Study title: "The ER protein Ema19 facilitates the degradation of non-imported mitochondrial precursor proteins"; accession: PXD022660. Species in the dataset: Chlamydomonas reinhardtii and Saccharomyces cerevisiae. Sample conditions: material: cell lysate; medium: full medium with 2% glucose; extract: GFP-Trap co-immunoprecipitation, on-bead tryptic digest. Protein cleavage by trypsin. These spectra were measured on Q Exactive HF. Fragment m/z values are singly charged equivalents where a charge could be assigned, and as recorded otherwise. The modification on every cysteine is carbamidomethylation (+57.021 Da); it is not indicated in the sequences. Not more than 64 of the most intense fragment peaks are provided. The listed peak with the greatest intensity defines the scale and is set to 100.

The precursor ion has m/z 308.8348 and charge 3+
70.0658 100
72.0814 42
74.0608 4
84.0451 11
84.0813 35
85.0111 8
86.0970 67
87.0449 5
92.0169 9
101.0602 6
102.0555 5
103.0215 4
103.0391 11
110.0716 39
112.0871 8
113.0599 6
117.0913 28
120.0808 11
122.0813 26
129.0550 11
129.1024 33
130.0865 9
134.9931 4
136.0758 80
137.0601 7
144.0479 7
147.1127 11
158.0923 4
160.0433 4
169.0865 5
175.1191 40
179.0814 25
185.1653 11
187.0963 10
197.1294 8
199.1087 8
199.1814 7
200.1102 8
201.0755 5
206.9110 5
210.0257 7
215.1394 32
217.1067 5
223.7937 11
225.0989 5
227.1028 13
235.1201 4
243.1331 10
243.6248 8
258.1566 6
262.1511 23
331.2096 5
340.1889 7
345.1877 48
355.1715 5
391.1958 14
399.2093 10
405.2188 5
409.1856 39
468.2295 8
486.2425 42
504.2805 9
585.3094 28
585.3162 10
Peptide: PEIVSHSR
Estimated probability: 99%
Chemical formula: C39H65N13O13; Precursor mass error: +0.1 ppm; Matched intensity: 48%; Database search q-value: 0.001; Protein: Elongation factor 3A (YEF3, P16521); Neutral mass: 923.483 Da; Cleavage: one end was not made by the enzyme
Peak identities:
70.0658 100 Imm-P
72.0814 42 Imm-V
74.0608 4 n/a
84.0451 11 Imm-E-H2O
84.0813 35 n/a
85.0111 8 n/a
86.0970 67 Imm-L/I
87.0449 5 n/a
92.0169 9 n/a
101.0602 6 n/a
102.0555 5 Imm-E
103.0215 4 n/a
103.0391 11 n/a
110.0716 39 Imm-H
112.0871 8 Imm-R-NH3
113.0599 6 n/a
117.0913 28 n/a
120.0808 11 n/a
122.0813 26 n/a
129.0550 11 n/a
129.1024 33 n/a
130.0865 9 n/a
134.9931 4 n/a
136.0758 80 n/a
137.0601 7 n/a
144.0479 7 n/a
147.1127 11 n/a
158.0923 4 y1-NH3
160.0433 4 n/a
169.0865 5 n/a
175.1191 40 y1
179.0814 25 n/a
185.1653 11 n/a
187.0963 10 n/a
197.1294 8 n/a
199.1087 8 a2
199.1814 7 n/a
200.1102 8 y3(2+)
201.0755 5 n/a
206.9110 5 n/a
210.0257 7 n/a
215.1394 32 int(EI-CO)
217.1067 5 n/a
223.7937 11 n/a
225.0989 5 int(SH)
227.1028 13 b2
235.1201 4 n/a
243.1331 10 int(EI)
243.6248 8 y4(2+)
258.1566 6 n/a
262.1511 23 y2
331.2096 5 n/a
340.1889 7 b3
345.1877 48 n/a
355.1715 5 n/a
391.1958 14 n/a
399.2093 10 y3
405.2188 5 y7-H2O(2+)
409.1856 39 n/a
468.2295 8 y4-H2O
486.2425 42 y4
504.2805 9 n/a
585.3094 28 y5
585.3162 10 n/a